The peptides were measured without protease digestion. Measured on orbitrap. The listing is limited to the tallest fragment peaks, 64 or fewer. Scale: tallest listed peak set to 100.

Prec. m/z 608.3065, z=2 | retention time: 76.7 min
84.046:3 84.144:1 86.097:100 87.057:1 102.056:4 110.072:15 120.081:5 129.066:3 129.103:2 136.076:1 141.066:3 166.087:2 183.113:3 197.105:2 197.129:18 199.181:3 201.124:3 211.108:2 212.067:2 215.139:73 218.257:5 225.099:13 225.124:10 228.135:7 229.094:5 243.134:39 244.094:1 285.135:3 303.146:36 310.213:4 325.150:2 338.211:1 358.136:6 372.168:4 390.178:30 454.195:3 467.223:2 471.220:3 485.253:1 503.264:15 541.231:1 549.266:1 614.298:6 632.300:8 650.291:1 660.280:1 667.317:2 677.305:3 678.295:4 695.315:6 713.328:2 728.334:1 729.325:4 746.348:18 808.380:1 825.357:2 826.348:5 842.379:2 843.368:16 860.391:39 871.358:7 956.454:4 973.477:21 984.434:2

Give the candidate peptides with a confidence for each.
ELINNELSHF, 99%

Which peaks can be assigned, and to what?
imm E-H2O (84.046), imm L/I (86.097), imm N (87.057), a1 (102.056), imm H (110.072), imm F (120.081), y1 (166.087), internal LS-H2O (183.113), internal SH-CO (197.105), internal LS (201.124), a2 (215.139), internal SH (225.099), b2-H2O (225.124), internal IN (228.135), internal NN (229.094), b2 (243.134), internal NE (244.094), y2-H2O (285.135), y2 (303.146), b3-H2O (338.211), internal NNE (358.136), y3-H2O (372.168), y3 (390.178), internal ELSH (467.223), internal INNE (471.220), y4-H2O (485.253), y4 (503.264), y5-H2O (614.298), y5 (632.300), y6-H2O (728.334), y6-NH3 (729.325), y6 (746.348), y7-H2O (842.379), y7-NH3 (843.368), y7 (860.391), y8-NH3 (956.454), y8 (973.477)